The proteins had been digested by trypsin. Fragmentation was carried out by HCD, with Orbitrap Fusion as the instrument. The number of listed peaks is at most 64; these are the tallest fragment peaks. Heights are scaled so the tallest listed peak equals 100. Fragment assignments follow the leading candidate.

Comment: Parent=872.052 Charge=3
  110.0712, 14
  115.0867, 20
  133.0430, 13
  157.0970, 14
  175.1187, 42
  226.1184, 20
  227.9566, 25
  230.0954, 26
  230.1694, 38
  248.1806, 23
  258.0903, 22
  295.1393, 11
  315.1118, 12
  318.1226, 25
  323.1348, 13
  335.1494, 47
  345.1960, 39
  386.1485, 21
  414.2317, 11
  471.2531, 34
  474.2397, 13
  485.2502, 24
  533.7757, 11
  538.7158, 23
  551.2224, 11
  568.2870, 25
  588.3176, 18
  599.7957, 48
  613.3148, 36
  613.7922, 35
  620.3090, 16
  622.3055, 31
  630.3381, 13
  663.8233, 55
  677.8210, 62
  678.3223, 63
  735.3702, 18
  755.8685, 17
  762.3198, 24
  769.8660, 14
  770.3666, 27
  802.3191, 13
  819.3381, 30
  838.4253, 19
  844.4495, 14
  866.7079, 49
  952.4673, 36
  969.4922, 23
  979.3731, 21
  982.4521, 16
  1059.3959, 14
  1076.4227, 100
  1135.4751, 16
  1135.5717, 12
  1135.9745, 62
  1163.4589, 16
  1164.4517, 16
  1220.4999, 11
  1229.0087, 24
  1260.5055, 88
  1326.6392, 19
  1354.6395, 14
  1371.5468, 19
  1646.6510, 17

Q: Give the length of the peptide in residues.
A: Its length is 20 residues.

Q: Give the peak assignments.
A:
- y9, 1076.4227
- y11, 1260.5055
- b9^2+ isotope, 678.3223
- b9^2+, 677.8210
- y2, 335.1494
- y1, 175.1187
- b1, 345.1960
- cleaved tag, 230.1694
- b6-NH3, 952.4673
- b3-NH3, 613.3148
- b8^2+, 613.7922
- y7, 819.3381
- internal PC[Carbamidomethyl]-CO, 230.0954
- y2-NH3, 318.1226
- b6^2+, 485.2502
- y6, 762.3198
- b6, 969.4922
- y9^2+, 538.7158
- internal PC[Carbamidomethyl], 258.0903
- y8, 979.3731
- internal PC[Carbamidomethyl]Q, 386.1485
- internal PQ, 226.1184
- a9, 1326.6392
- b5-NH3, 838.4253
- y12-NH3, 1371.5468
- y10, 1163.4589
- y19^2+, 1135.4751
- b11^2+, 769.8660
- b9, 1354.6395
- y9-NH3, 1059.3959
- b2, 474.2397
- C(cam) immonium, 133.0430
- b3, 630.3381
- y7-NH3, 802.3191
- internal PC[Carbamidomethyl]G, 315.1118
- y4, 551.2224
- b7^2+, 533.7757

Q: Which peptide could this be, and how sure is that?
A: [TMT6plex]-DERPQNPC[Carbamidomethyl]QPSPC[Carbamidomethyl]GPNSEC[Carbamidomethyl]R (prob. 0.99)

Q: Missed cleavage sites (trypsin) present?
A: None were missed.

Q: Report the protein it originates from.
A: Dumpy, isoform Q (dpy, M9PB30), residues 13955 to 13974.